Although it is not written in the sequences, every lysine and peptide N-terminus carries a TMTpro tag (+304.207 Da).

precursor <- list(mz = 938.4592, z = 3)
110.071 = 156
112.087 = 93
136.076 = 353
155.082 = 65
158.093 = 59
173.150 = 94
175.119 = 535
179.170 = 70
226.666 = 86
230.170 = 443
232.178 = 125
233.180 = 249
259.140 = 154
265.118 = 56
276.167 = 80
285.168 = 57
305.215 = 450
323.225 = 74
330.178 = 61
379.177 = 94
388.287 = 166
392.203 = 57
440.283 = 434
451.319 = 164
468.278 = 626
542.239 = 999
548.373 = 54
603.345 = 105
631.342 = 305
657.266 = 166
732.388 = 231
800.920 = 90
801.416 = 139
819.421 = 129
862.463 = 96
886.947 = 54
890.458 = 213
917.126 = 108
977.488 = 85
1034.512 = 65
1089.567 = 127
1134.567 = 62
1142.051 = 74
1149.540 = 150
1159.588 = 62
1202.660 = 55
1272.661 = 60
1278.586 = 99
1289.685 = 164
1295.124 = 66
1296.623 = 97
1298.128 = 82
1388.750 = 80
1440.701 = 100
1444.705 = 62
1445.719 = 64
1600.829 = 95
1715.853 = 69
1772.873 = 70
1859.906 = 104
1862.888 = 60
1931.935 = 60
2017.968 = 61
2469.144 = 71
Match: YYTSASGDEM(+15.99)VSLKDYCTR - firm, 99%
Modifications: oxidation on M10
Elemental formula: C109[13C]14H191N25[15N]4O41S2
Calculated monoisotopic mass: 2812.3545 Da
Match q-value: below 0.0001
Source protein: Heat shock protein HSP 90-alpha (HSP90AA1, P07900)
Residues: 465-483
Taxon: Homo sapiens
Residues the ladder does not order: none
Fragment ions: 112.09 imm(R-NH3), 136.08 imm(Y), 158.09 y1-NH3+, 175.12 y1+, 259.14 y2-NH3+, 265.12 internal-YT, 276.17 y2+, 305.22 cleaved tag, 379.18 y3+, 440.28 a1+, 468.28 b1+, 542.24 y4+, 603.35 a2+, 631.34 b2+, 657.27 y5+, 732.39 b3+, 801.42 b4-H2O+, 819.42 b4+, 862.46 a5+, 890.46 b5+, 917.13 parent-CH4SO+++, 977.49 b6+, 1034.51 b7+, 1089.57 y6+, 1149.54 b8+, 1202.66 y7+, 1272.66 y8-NH3+, 1278.59 b9+, 1289.69 y8+, 1388.75 y9+, 1600.83 y11-CH4SO+, 1715.85 y12-CH4SO+, 1772.87 y13-CH4SO+, 1859.91 y14-CH4SO+

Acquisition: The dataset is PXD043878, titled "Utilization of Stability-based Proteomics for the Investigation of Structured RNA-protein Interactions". Source species: Homo sapiens. LNCaP nuclear lysates treated with RNA ligands; SPROX, TPP or triple helix pulldown; iFASP digestion, TMT 16-plex labelling, offline C18 cleanup; LC-MS/MS on Orbitrap Exploris 480. For digestion, trypsin was used. Run on Orbitrap Exploris 480, fragmented with HCD.